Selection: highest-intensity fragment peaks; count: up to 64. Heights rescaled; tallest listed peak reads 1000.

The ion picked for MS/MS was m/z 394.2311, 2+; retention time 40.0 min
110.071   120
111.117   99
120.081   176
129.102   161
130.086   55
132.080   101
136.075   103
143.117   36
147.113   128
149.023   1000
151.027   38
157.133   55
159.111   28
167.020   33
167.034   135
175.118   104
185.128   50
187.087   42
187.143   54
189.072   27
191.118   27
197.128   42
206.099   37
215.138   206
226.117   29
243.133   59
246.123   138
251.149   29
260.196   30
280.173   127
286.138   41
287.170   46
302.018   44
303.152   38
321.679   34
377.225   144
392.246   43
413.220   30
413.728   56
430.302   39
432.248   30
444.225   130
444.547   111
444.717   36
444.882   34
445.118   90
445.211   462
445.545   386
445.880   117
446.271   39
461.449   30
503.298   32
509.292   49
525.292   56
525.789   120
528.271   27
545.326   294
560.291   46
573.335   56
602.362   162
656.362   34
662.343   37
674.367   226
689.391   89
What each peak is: 129.10 -> y1-H2O, 130.09 -> y1-NH3, 147.11 -> y1, 215.14 -> a2, 243.13 -> b2, 432.25 -> y4, 545.33 -> y5, 656.36 -> y6-H2O, 674.37 -> y6
Matches:
1. LELAVDK	weak, 45%
2. LEDLGLK	very weak, 30%
More than one peptide fits the precursor and some of the fragments.

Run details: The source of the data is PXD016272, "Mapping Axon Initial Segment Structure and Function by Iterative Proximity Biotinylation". Source species: Rattus norvegicus. Sample details: strain: Sprague-Dawley; material: primary hippocampal neurons; extract: streptavidin pull-down of biotinylated proteins. Protein cleavage by trypsin. Fragmentation was carried out by HCD.